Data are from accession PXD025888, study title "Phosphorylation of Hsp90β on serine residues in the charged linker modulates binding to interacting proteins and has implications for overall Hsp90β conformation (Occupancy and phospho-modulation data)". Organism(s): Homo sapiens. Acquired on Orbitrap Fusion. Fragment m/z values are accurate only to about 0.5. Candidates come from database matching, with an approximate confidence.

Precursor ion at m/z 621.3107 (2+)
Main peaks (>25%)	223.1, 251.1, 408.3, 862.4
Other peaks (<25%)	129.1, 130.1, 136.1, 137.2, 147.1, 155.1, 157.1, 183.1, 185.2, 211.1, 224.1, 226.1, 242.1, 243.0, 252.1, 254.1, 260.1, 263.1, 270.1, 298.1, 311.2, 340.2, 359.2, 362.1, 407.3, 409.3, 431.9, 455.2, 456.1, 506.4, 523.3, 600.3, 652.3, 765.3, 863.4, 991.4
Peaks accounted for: {"136.1": "Imm-Y", "155.1": "y1", "223.1": "a2", "251.1": "b2", "254.1": "y2", "311.2": "y3", "362.1": "b3-H2O", "408.3": "y4", "409.3": "y4 isotope", "431.9": "y8(2+)", "506.4": "y5-NH3", "523.3": "y5", "652.3": "y6", "765.3": "y7", "862.4": "y8", "863.4": "y8 isotope", "991.4": "y9"}
Assignment: SYEPLEDPGVK(+8)
Confidence: 0.99
Next best: none
Monoisotopic mass: 1240.6067 Da
Error: +0.1 ppm
Intensity explained: 70%
Bonds covered: 9 of 10
Order not fixed by the main ion series: S1-Y2